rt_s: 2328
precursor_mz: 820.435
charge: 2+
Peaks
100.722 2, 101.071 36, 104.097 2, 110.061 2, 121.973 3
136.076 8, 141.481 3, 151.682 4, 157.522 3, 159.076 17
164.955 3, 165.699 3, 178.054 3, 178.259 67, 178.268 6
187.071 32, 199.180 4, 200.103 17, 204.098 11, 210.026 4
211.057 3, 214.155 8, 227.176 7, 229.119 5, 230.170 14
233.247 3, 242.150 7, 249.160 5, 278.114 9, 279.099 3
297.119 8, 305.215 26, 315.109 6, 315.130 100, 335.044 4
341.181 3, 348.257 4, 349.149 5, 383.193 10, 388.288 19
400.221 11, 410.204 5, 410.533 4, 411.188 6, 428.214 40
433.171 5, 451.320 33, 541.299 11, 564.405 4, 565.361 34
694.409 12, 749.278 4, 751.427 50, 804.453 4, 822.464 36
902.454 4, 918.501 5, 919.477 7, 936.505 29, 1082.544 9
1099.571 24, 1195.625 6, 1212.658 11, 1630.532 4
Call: DAQILYNAGENK[+304.2071]
Certainty: firm, 99%
Modified residues: a TMTpro tag on K12
Elemental formula: C65[13C]7H115N17[15N]2O24
Matched intensity: 74%
From protein: Annexin A3 (Anxa3, O35639)
Protein's organism: Mus musculus
Neutral mass: 1638.855 Da
Order not fixed by the main ion series: D1-A2
Fragment annotation:
  451.320 y1
  565.361 y2
  694.409 y3
  751.427 y4
  822.464 y5
  936.505 y6
  1099.571 y7
  1212.658 y8
  187.071 b2
  315.130 b3
  428.214 b4
  541.299 b5
  804.453 y5-H2O
  918.501 y6-H2O
  919.477 y6-NH3
  1082.544 y7-NH3
  1195.625 y8-NH3
  297.119 b3-H2O
  410.204 b4-H2O
  411.188 b4-NH3
  159.076 a2
  400.221 a4
  199.180 int(IL-CO)
  200.103 int(AQ)
  214.155 int(QI-CO)
  227.176 int(IL)
  242.150 int(QI)
  278.114 int(YN)
  349.149 int(YNA)
  101.071 Q immonium
  136.076 Y immonium
  305.215 cleaved tag

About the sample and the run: Species: Mus musculus. Conditions of this sample: material: heart. The peptides come from proteins digested with trypsin. Spectra were recorded on Orbitrap Fusion Lumos using HCD fragmentation.